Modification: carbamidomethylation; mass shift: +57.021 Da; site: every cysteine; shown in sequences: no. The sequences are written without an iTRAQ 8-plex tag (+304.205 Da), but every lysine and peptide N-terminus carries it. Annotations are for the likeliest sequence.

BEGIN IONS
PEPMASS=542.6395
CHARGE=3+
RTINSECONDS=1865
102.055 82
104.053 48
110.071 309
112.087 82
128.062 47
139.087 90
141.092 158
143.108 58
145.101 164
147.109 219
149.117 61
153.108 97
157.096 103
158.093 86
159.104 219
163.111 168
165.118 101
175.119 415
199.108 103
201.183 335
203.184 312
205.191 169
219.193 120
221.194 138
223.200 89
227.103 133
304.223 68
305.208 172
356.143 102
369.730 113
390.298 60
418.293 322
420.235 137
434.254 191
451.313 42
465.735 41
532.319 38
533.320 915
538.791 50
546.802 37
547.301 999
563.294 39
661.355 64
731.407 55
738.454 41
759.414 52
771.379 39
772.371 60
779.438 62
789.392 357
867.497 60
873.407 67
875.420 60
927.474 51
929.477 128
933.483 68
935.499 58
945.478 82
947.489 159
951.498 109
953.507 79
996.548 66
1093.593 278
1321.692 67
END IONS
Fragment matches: 175.119 [y1]; 738.454 [y3]; 369.730 [y3 2+]; 867.497 [y4]; 434.254 [y4 2+]; 996.548 [y5]; 1093.593 [y6]; 547.301 [y6 2+]; 418.293 [b1]; 533.320 [b2]; 759.414 [b4]; 158.093 [y1-NH3]; 538.791 [y6-NH3 2+]; 390.298 [a1]; 356.143 [int(PEE)]; 102.055 [imm E]; 104.053 [imm M]; 112.087 [imm R-NH3]
Suggested sequence: LDPEEMKR - 99%
Matched intensity: 43% | Backbone bonds with an ion: 6 of 7 | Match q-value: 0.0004 | From protein: Translocase of outer mitochondrial membrane 5 (TOMM5, A0A452FNQ7) | Location: 11-18 | Order taken from the database: M6-K7

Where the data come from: Taxonomy: Capra hircus. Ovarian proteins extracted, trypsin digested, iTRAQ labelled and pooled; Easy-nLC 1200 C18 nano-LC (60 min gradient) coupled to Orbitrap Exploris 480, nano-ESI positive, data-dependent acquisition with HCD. Recorded for this sample: strain: Anhui white goat; material: ovary; itraq mix: prepubertal and pubertal ovaries. Cleavage enzyme: trypsin.